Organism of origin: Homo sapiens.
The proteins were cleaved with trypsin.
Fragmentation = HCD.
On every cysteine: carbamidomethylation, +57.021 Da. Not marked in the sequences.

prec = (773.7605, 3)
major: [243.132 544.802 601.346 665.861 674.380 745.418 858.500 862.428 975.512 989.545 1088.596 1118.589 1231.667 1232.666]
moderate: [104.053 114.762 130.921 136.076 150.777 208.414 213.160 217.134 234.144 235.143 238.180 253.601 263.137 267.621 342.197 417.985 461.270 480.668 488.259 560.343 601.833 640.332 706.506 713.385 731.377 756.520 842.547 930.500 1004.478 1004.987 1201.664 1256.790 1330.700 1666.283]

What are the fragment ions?
104.05 imm(M) | 136.08 imm(Y) | 234.14 y2 | 235.14 a2 | 243.13 internal-IE | 263.14 b2 | 461.27 y4 | 488.26 b9++ | 544.80 b10++ | 560.34 y5 | 601.35 b11++ | 665.86 b12++ | 674.38 y6 | 731.38 b13++ | 745.42 y7 | 858.50 y8 | 862.43 b8 | 975.51 b9 | 989.55 y9 | 1088.60 b10 | 1118.59 y10 | 1231.67 y11 | 1232.67 y11 isotope

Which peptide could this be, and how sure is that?
YVGEKGIDIIIEMLANVNLSK, probability 0.99

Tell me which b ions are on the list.
b2, b8, b9, b10, b11, b12 and b13.

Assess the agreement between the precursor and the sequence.
The calculated m/z is 773.7591, so the error is +1.8 ppm.

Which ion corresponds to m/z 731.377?
The signal at m/z 731.377 corresponds to b13++, namely the first 13 residues (YVGEKGIDIIIEM), charge 2+.